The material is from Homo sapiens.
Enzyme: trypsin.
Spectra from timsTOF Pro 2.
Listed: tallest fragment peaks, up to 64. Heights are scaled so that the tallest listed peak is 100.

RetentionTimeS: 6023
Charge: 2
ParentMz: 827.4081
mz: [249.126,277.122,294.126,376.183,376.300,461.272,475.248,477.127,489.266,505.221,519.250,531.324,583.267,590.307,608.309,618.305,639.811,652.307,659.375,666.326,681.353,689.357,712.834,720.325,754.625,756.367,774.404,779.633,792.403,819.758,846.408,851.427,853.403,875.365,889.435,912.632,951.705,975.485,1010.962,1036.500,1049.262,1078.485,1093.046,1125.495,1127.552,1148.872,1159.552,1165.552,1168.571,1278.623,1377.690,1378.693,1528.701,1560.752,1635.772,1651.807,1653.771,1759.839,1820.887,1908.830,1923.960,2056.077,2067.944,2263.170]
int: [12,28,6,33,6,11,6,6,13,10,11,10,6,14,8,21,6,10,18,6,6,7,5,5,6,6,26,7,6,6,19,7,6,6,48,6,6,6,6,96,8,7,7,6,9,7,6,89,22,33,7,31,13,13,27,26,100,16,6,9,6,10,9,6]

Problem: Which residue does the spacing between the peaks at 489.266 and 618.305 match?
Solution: The gap amounts to 129.039; the matching residue is glutamate (E) at residue mass 129.043.

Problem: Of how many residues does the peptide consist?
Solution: 15 amino acid residues.

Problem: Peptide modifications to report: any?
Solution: None to report.

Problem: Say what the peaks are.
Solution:
531.324,y5
659.375,y7 +GA
774.404,y8 +D
889.435,y9 +D
1036.500,y10 +F
1165.552,y11 +E
583.267,y11++
1278.623,y12 +I
639.811,y12++
1377.690,y13 +V
689.357,y13++
277.122,b2 +FE
376.183,b3 +V
489.266,b4 +I
618.305,b5 +E
249.126,a2
461.272,a4

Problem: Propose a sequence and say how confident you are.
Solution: FEVIEFDDGAGSVLR
How sure: very strong